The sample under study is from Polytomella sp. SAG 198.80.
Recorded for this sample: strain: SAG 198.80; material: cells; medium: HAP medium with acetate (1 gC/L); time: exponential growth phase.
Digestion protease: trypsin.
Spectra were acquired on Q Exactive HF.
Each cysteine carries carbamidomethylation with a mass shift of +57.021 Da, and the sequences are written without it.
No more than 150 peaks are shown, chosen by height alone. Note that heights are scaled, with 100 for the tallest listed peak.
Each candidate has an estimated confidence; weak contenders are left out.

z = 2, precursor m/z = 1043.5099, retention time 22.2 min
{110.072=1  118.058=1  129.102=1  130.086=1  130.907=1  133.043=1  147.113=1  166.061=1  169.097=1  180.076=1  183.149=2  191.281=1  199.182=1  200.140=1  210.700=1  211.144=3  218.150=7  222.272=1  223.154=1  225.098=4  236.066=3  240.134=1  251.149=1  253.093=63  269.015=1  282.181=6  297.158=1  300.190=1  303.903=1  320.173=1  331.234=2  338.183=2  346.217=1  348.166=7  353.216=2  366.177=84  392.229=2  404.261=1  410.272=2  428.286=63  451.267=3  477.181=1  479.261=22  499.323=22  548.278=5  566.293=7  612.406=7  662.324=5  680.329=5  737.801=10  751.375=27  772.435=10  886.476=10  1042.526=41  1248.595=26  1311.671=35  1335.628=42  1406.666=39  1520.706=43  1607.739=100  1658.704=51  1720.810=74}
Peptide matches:
#1 DHIISNASCTTNCLAPLAK (prob. 0.99)
Mods: only the fixed ones; Molecular formula: C86H144N26O30S2; Precursor error: +3.3 ppm; Explained intensity: 89%; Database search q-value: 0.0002; Precursor neutral mass: 2085.005 Da
Assigned peaks: 147.113 -> y1+, 218.150 -> y2+, 331.234 -> y3+, 428.286 -> y4+, 499.323 -> y5+, 612.406 -> y6+, 772.435 -> y7+, 886.476 -> y8+, 1248.595 -> y11+, 1335.628 -> y12+, 1406.666 -> y13+, 1520.706 -> y14+, 1607.739 -> y15+, 1720.810 -> y16+, 253.093 -> b2+, 366.177 -> b3+, 479.261 -> b4+, 566.293 -> b5+, 680.329 -> b6+, 751.375 -> b7+, 737.801 -> b13++, 1658.704 -> b15+, 129.102 -> y1-H2O+, 130.086 -> y1-NH3+, 200.140 -> y2-H2O+, 410.272 -> y4-H2O+, 348.166 -> b3-H2O+, 548.278 -> b5-H2O+, 662.324 -> b6-H2O+, 225.098 -> a2+, 338.183 -> a3+, 451.267 -> a4+, 169.097 -> int. AP, 183.149 -> int. PL-CO, 211.144 -> int. PL, 223.154 -> int. HI-CO, 251.149 -> int. HI, 282.181 -> int. LAP, 353.216 -> int. APLA, 110.072 -> immonium H, 133.043 -> immonium C(cam)